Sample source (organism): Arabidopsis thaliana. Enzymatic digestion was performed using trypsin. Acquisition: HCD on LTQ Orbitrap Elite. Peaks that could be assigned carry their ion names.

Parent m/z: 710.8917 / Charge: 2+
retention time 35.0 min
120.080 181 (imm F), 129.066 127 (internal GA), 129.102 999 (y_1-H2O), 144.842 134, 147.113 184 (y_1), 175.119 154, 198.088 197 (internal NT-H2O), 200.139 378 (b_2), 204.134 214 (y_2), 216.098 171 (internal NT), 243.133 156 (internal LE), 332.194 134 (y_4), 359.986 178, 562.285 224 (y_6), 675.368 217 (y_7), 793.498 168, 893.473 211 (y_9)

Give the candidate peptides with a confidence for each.
AKNTIAFLETGAGK
Posterior probability: 99%

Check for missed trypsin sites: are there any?
1 altogether: after K2.